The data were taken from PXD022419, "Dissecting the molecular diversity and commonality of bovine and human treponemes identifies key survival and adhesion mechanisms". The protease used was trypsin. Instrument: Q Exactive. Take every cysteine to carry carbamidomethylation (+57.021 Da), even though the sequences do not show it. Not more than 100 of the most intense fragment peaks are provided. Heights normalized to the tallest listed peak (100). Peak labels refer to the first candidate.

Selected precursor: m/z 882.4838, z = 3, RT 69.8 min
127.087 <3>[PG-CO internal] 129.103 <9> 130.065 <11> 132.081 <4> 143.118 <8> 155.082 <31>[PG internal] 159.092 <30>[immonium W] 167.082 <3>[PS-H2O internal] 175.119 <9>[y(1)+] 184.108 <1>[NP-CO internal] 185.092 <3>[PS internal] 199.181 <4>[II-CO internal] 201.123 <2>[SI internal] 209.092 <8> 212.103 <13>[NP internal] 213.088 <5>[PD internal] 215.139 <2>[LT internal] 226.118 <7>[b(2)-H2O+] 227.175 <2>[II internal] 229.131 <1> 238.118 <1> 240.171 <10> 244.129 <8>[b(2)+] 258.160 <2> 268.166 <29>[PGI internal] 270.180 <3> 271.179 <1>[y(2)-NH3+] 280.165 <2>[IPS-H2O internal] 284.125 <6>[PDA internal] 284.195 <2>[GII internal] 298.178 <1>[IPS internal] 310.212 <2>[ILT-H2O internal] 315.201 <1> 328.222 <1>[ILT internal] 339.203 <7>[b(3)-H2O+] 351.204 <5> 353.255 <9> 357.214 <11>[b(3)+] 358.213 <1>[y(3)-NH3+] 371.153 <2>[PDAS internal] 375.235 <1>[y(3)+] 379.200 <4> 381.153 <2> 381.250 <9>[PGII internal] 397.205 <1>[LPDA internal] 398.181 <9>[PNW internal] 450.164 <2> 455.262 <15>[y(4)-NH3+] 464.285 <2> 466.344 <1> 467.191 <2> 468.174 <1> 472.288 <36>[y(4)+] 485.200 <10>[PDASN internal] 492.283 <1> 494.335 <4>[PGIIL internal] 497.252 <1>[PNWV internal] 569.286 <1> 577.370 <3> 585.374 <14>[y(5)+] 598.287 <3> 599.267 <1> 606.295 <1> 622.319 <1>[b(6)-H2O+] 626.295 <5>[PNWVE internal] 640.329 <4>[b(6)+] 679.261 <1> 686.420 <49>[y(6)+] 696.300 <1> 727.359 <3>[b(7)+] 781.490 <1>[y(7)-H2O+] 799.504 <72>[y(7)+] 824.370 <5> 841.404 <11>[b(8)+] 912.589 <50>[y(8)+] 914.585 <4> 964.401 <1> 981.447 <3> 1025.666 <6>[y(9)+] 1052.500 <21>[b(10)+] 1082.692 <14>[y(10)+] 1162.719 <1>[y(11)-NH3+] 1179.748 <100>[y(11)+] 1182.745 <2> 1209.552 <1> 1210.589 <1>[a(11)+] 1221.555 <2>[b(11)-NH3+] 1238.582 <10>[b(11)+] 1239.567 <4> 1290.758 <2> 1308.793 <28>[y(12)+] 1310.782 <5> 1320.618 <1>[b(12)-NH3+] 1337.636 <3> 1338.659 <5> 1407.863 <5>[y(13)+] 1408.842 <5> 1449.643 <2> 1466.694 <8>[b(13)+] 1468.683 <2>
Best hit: DKLPDASNPNWVEPGIILTIPSIR, firm, 99%
Chemical formula: C120H193N31O36
Monoisotopic mass: 2644.4225 Da
Intensity explained: 83%
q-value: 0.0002
Residues whose order the peaks leave open: D1-K2, P4-A6, P9-N10, S22-I23